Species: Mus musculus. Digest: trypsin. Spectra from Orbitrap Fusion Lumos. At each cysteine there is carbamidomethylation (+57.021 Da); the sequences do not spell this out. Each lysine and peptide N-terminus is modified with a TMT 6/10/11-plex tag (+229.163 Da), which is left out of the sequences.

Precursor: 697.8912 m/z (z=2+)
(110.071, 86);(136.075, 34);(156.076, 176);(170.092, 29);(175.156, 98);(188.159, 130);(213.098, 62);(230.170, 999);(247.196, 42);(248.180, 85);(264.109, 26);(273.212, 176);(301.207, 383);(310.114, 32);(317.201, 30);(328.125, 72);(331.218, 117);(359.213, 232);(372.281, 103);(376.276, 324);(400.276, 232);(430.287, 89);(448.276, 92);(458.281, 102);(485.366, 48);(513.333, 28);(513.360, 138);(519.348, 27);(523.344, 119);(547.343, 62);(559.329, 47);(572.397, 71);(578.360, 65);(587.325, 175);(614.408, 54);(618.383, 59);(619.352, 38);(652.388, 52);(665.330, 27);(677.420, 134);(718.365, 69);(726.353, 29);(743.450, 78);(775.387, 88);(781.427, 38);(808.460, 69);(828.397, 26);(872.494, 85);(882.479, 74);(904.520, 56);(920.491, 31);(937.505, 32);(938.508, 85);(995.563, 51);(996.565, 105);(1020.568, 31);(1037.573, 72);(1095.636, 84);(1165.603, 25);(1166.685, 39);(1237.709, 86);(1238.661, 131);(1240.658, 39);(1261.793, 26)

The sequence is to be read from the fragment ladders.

From precursor m/z 697.8912 and charge 2+, the neutral mass comes to 1393.768 Da.

We read the y series from the C-terminus, starting from water plus a proton (19.018):
y1 376.276: +357.258 = K(+229.16)
y2 523.344: +147.068 = F
y4 677.420: +154.076 = possibly G + P (order not shown)
y5 808.460: +131.040 = M
y6 937.505: +129.045 = E
Subtracting the last y ion from MH+: 457.27 = possibly D + L/I, or E + V, or M + P, after taking off the terminal +229.16 (order not shown)

b series, read from the N-terminus, starting from a proton (1.007):
b1 359.213: +358.206 = E with the terminal +229.16
b2 458.281: +99.068 = V
b3 587.325: +129.044 = E
b4 718.365: +131.040 = M
b5 775.387: +57.022 = G
MH+ - H2O - last b ion: 601.38 = an unresolved gap

Joining the ladders at b 775.387 and y 523.344: 97.05 = P

We match the spectrum to EVEMGPFK, calculated mass 1393.768 Da.

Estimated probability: 99%
Matched peaks: 230.170 is tag ion, 331.218 is a1, 359.213 is b1, 376.276 is y1, 430.287 is a2, 458.281 is b2, 523.344 is y2, 559.329 is a3, 587.325 is b3, 677.420 is y4, 718.365 is b4, 775.387 is b5, 808.460 is y5, 937.505 is y6